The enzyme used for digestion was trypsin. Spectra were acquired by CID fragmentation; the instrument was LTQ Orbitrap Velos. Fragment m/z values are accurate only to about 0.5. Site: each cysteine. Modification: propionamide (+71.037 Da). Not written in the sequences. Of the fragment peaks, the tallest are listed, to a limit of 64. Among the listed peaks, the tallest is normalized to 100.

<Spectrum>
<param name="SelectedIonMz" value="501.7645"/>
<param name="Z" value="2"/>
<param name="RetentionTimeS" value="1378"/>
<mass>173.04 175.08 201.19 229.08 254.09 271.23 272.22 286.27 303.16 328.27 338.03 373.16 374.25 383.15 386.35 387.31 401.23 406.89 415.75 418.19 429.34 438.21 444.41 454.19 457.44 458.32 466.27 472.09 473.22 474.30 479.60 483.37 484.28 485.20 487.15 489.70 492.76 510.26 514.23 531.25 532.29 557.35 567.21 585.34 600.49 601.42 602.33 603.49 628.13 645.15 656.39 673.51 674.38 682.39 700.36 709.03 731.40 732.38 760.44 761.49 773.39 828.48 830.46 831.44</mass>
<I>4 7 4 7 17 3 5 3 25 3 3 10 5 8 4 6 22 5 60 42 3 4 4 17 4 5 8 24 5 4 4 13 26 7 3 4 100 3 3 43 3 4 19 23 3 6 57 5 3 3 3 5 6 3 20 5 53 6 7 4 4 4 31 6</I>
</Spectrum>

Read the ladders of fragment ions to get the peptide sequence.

Converting the precursor at m/z 501.7645 (2+) to neutral mass gives 1001.514 Da.

Start at 19.018 (water plus a proton) and follow the y series from the C-terminus:
y1 175.08: +156.06 = R
y2 303.16: +128.08 = K/Q
y3 418.19: +115.03 = D
y4 531.25: +113.06 = L/I
y5 602.33: +71.08 = A
y6 731.40: +129.07 = E
y7 830.46: +99.06 = V
Remainder from the last y ion to MH+: 172.06 = a gap, perhaps A + T, or D + G

The b ions, taken from the N-terminus, build up from a proton (1.007):
b2 173.04: +172.03 = a gap, perhaps A + T, or D + G
b3 272.22: +99.18 = V
b4 401.23: +129.01 = E
b6 585.34: +184.11 = a gap, perhaps A + L/I, or P + S
b7 700.36: +115.02 = D
b8 828.48: +128.12 = K/Q
Going from the last b ion to the whole peptide (MH+ minus water): 156.03 = R

Partial sequence: (172.03 Da)VEALD(K/Q)R. I and L are not distinguished.

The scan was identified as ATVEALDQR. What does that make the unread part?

AT weighs 172.085, for the gap of 172.03.
Whole peptide: calculated 1001.514 Da, measured 1001.514.

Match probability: 99%
Assignments: 492.76 precursor-H2O++; 415.75 y7++; 602.33 y5; 731.40 y6; 531.25 y4; 418.19 y3; 830.46 y7; 303.16 y2; 585.34 b6; 401.23 b4; 700.36 b7; 567.21 b6-H2O; 254.09 b3-H2O; 454.19 b5-H2O; 383.15 b4-H2O; 175.08 y1; 732.38 y6 M+1; 831.44 y7 M+1; 603.49 y5 M+1; 272.22 b3; 828.48 b8; 173.04 b2; 557.35 a6; 682.39 b7-H2O; 532.29 y4 M+1; 514.23 y4-NH3